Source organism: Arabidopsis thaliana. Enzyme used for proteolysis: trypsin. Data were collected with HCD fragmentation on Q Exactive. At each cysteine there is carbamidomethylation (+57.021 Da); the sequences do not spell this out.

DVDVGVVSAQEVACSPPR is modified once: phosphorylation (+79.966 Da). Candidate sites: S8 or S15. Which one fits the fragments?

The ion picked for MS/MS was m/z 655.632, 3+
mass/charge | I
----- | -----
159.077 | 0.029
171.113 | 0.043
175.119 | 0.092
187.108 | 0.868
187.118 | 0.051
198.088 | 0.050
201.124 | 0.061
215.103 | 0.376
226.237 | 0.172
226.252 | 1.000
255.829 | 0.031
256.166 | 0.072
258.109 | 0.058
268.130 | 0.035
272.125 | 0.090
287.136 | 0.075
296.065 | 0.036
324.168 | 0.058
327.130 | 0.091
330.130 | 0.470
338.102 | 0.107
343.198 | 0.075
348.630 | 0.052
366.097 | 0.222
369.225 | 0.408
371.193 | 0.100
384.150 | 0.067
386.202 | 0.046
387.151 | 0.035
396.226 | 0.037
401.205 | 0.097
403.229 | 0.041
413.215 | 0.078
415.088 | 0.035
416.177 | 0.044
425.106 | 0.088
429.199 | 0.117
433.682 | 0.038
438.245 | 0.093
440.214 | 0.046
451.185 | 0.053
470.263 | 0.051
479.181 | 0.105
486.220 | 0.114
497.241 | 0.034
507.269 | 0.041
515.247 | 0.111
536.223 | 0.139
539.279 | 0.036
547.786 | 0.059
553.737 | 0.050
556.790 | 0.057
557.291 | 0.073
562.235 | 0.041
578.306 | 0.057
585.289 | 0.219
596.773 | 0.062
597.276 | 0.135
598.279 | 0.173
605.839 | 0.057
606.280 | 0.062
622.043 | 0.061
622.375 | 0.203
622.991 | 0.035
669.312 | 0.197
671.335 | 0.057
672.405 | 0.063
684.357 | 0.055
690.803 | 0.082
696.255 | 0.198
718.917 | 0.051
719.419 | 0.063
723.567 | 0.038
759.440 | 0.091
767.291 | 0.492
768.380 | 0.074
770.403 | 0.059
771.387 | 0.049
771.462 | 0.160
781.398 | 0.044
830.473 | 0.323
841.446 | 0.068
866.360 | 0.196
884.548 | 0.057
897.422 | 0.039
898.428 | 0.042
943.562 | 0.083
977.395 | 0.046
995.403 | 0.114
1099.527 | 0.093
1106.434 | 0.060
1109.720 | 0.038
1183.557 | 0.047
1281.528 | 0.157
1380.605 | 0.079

S15 carries the modification: DVDVGVVSAQEVACS(+79.97)PPR. The ion evidence from y5 at 696.255, y6 at 767.291 and y7 at 866.360 matches a modified S15 and not a modification on S8.

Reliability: 99%
Annotation:
159.077 SA internal
171.113 VA internal
175.119 y1
187.108 a2
215.103 b2
256.166 VGV internal
258.109 QE internal
272.125 DVG internal
287.136 SAQ internal
330.130 b3
343.198 GVVS internal
348.630 y5++
369.225 y3
371.193 VDVG internal
384.150 y6++
386.202 VSAQ internal
401.205 a4
416.177 SAQE internal
429.199 b4
433.682 y7++
438.245 y4-H3PO4
486.220 b5
536.223 y4
557.291 a6
562.235 y9++
585.289 b6
598.279 y5-H3PO4
669.312 y6-H3PO4
684.357 b7
690.803 y12++
696.255 y5
767.291 y6
768.380 y7-H3PO4
771.387 b8
866.360 y7
897.422 y8-H3PO4
898.428 y8-H3PO4 isotope
977.395 y8-H2O
995.403 y8
1099.527 b11
1106.434 y9-NH3
1183.557 y11-H3PO4
1281.528 y11
1380.605 y12